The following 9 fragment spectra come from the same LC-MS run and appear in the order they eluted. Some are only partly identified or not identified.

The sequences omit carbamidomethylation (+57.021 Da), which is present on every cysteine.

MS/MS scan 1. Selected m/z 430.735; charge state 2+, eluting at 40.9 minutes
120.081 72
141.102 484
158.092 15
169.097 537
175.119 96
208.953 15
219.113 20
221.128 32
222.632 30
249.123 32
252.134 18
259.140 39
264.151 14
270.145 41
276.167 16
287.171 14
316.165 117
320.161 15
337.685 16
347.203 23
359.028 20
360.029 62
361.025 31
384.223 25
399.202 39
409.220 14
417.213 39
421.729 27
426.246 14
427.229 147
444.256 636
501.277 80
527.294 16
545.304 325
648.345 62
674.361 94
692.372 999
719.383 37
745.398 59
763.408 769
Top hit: PAFTPATR (99%)
Calculated monoisotopic mass: 859.4552 Da; Observed mass: 859.455 Da
Ion assignments: 692.372 y6, 763.408 y7, 444.256 y4, 169.097 b2, 141.102 a2, 545.304 y5, 427.229 y4-NH3, 316.165 b3, 175.119 y1, 674.361 y6-H2O, 120.081 Imm-F, 745.398 y7-H2O, 270.145 internal TPA, 399.202 b4-H2O, 259.140 y2-NH3, 417.213 b4, 221.128 internal FT-CO, 249.123 internal FT, 222.632 y4++, 421.729 prec-H2O++, 347.203 y3, 219.113 internal AF, 252.134 internal TPA-H2O, 527.294 y5-H2O, 276.167 y2, 337.685 y6-H2O++, 158.092 y1-NH3, 320.161 internal AFT, 264.151 y5-H2O++, 426.246 y4-H2O

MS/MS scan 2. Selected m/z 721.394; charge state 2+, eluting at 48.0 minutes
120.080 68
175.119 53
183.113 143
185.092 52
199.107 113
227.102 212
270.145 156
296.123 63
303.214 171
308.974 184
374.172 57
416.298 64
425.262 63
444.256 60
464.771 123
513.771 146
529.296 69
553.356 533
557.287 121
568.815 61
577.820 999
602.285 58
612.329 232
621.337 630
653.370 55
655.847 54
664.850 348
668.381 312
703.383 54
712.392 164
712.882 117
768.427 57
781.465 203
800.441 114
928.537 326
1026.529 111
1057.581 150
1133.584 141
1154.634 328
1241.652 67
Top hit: LSSPEFLDHIRK (99%)
Calculated monoisotopic mass: 1440.7725 Da; Observed mass: 1440.773 Da
Ion assignments: 577.820 y9++, 621.337 y10++, 553.356 y4, 664.850 y11++, 1154.634 y9, 928.537 y7, 668.381 y5, 612.329 y10-H2O++, 227.102 internal PE, 781.465 y6, 303.214 y2, 712.392 prec-H2O++, 270.145 b3-H2O, 1057.581 y8, 183.113 b2-H2O, 464.771 y7++, 712.882 prec-NH3++, 199.107 internal PE-CO, 529.296 y8++, 120.080 Imm-F, 1241.652 y10, 416.298 y3, 568.815 y9-H2O++, 602.285 internal PEFLD, 374.172 internal PEF, 655.847 y11-H2O++, 185.092 internal SP

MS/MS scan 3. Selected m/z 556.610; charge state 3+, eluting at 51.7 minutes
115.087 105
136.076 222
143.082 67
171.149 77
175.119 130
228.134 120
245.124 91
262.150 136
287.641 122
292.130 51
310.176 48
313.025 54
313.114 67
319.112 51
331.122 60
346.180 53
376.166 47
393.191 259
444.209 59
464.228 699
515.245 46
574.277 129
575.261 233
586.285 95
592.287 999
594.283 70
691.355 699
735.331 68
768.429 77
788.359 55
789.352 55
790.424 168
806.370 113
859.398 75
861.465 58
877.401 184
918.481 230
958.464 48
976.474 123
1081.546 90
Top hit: AWSQ(deam)LYGAVVQAMSR (75%); alternatively AWSQLYGAVVQAMSR at M+1 (20%)
The extra dalton could be deamidation or an isotope peak.
Observed mass: 1666.808 Da
Ion assignments for the leading candidate: 592.287 y5, 464.228 y4, 691.355 y6, 393.191 y3, 575.261 y5-NH3, 918.481 y9, 136.076 Imm-Y, 790.424 y7, 262.150 y2, 175.119 y1, 574.277 y5-H2O, 287.641 y5-H2O++, 228.134 internal VQ, 245.124 y2-NH3, 1081.546 y10, 861.465 y8, 789.352 b7-H2O, 346.180 y6++, 292.130 internal YGA, 376.166 y3-NH3

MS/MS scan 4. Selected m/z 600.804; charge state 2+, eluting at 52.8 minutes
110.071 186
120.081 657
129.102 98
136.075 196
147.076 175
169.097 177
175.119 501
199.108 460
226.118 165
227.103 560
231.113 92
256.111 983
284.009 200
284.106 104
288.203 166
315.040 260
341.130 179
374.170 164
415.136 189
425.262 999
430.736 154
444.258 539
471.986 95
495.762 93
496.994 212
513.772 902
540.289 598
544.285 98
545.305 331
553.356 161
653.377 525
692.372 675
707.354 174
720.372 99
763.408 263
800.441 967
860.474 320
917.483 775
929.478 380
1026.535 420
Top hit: SSPEFLDHIR (99%)
Calculated monoisotopic mass: 1199.5935 Da; Observed mass: 1199.593 Da
Ion assignments: 425.262 y3, 800.441 y6, 513.772 y8++, 120.081 Imm-F, 540.289 y4, 227.103 internal PE, 653.377 y5, 175.119 y1, 199.108 internal PE-CO, 1026.535 y8, 929.478 y7, 110.071 Imm-H, 147.076 a2, 288.203 y2, 374.170 internal PEF

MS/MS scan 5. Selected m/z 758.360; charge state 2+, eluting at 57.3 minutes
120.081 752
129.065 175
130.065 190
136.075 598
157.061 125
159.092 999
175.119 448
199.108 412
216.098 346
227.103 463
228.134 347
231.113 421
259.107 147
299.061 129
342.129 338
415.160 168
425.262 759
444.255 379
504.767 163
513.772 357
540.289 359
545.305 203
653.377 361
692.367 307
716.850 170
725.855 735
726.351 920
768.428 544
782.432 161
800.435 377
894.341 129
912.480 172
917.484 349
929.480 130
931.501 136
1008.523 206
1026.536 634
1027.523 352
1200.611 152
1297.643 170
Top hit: (ac)-CLSSPEFLDHIR (90%)
Calculated monoisotopic mass: 1514.7188 Da; Observed mass: 1514.705 Da
Ion assignments: 425.262 y3, 120.081 Imm-F, 1026.536 y8, 175.119 y1, 800.435 y6, 653.377 y5, 540.289 y4, 513.772 y8++, 1008.523 y8-H2O, 504.767 y8-H2O++, 782.432 y6-H2O, 1200.611 y10, 929.480 y7

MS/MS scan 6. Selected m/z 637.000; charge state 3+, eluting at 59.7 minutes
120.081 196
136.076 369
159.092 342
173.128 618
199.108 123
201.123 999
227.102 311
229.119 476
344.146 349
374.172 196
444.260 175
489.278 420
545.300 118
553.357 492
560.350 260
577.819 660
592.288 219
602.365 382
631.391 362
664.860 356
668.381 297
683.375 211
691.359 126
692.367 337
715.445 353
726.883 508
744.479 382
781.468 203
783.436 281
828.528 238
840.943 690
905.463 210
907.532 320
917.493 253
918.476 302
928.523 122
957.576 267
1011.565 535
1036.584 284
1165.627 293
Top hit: VEDLSSLEEYLASLGRK (99%)
Calculated monoisotopic mass: 1907.9840 Da; Observed mass: 1907.978 Da
Ion assignments: 201.123 a2, 840.943 y15++, 726.883 y13++, 229.119 b2, 744.479 y7, 136.076 Imm-Y, 631.391 y6, 344.146 b3, 907.532 y8, 1165.627 y10, 1036.584 y9, 783.436 y14++, 560.350 y5, 683.375 y12++, 905.463 y16++

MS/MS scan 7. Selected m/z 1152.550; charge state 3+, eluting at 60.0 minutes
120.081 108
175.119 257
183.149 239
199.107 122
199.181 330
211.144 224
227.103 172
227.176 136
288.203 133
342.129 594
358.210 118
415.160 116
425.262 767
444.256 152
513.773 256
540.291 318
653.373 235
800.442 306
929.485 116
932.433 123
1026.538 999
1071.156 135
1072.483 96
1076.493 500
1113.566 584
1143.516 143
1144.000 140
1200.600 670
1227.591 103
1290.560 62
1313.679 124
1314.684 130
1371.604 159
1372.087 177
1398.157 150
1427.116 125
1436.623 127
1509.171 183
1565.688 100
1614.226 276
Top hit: LPLFQYNCRQFSSPEDCLSSPEFLDHIR (90%)
Calculated monoisotopic mass: 3454.6074 Da; Observed mass: 3454.628 Da
Ion assignments: 1026.538 y8, 425.262 y3, 1200.600 y10, 342.129 internal PED, 1113.566 y9, 540.291 y4, 800.442 y6, 1614.226 y26-H2O++, 175.119 y1, 513.773 y8++, 183.149 a2, 653.373 y5, 211.144 b2, 227.103 internal PE, 288.203 y2, 1314.684 y11 iso1, 1313.679 y11, 199.107 internal PE-CO, 358.210 internal PLF, 929.485 y7, 120.081 Imm-F

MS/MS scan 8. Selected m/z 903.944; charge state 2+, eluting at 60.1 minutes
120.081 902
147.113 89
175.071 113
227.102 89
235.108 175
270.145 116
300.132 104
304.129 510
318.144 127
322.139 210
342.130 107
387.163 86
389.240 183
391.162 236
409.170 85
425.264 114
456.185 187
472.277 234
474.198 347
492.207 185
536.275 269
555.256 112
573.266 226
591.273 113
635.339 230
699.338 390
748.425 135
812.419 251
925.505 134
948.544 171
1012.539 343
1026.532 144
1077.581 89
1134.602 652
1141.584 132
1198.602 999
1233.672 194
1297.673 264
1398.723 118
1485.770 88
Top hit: SSFSTVGESLLYM(ox)LEK (99%)
Calculated monoisotopic mass: 1805.8757 Da; Observed mass: 1805.873 Da
Ion assignments: 1198.602 y10, 120.081 Imm-F, 1134.602 y10-CH4SO, 304.129 b3-H2O, 699.338 y5, 1012.539 y8, 536.275 y4, 1297.673 y11, 812.419 y6, 391.162 b4-H2O, 472.277 y4-CH4SO, 635.339 y5-CH4SO, 322.139 b3, 1233.672 y11-CH4SO, 492.207 b5-H2O, 389.240 y3, 235.108 internal SF, 948.544 y8-CH4SO, 748.425 y6-CH4SO, 925.505 y7, 1141.584 y9, 1398.723 y12, 175.071 b2, 591.273 b6-H2O, 1077.581 y9-CH4SO, 147.113 y1, 409.170 b4

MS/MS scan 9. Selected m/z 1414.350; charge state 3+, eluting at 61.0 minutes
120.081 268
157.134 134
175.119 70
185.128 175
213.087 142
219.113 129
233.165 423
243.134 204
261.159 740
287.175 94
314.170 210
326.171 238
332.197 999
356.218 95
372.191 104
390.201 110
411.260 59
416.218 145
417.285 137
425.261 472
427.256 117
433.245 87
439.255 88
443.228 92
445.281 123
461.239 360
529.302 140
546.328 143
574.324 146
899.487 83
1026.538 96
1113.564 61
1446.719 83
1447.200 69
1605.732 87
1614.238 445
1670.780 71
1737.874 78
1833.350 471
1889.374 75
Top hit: FALEPDLLPLFQYNCRQFSSPEDCLSSPEFLDHIR (60%)
Observed mass: 4240.028 Da
Ion assignments: 332.197 b3, 261.159 internal LF, 425.261 y3, 1833.350 y30-H2O++, 1614.238 y26-H2O++, 233.165 internal LF-CO, 461.239 b4, 120.081 Imm-F, 326.171 internal PDL, 314.170 internal ALE, 243.134 internal LE, 185.128 internal AL, 213.087 internal PD, 157.134 internal AL-CO, 219.113 b2, 390.201 internal EFL, 372.191 internal EFL-H2O, 1026.538 y8, 443.228 b4-H2O, 439.255 internal PDLL, 433.245 a4, 899.487 b8, 175.119 y1, 1113.564 y9

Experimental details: The sample derives from Homo sapiens. Fragmentation used: HCD.